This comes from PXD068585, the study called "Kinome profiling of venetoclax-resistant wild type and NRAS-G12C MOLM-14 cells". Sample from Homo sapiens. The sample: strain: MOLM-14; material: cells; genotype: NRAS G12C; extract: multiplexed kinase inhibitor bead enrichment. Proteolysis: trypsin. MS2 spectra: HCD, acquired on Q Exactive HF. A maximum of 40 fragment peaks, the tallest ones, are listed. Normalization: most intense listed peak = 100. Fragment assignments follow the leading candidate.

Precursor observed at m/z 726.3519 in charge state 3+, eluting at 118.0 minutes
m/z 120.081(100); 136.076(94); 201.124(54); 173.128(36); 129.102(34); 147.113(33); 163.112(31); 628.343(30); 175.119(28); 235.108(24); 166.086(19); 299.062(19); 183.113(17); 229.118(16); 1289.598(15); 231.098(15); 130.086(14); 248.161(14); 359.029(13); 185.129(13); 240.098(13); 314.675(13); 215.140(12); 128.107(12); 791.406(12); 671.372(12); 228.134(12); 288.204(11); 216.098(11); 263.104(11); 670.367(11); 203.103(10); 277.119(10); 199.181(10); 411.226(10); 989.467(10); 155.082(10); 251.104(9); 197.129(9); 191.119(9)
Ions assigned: [(147.113, "y1 +K"), (248.161, "y2 +T"), (411.226, "y3 +Y"), (201.124, "b2 +VT"), (129.102, "y1-H2O"), (130.086, "y1-NH3"), (183.113, "b2-H2O"), (173.128, "a2"), (185.129, "internal AI"), (203.103, "internal TE-CO"), (228.134, "internal IN"), (231.098, "internal TE"), (235.108, "internal AY"), (263.104, "internal DF"), (277.119, "internal FE"), (120.081, "imm F"), (136.076, "imm Y")]
Hits:
#1 VTEQLIEAINNGDFEAYTK with a sodium ion in place of a proton (+21.982 Da); the site is not settled 40%
Measured neutral mass: 2176.034 Da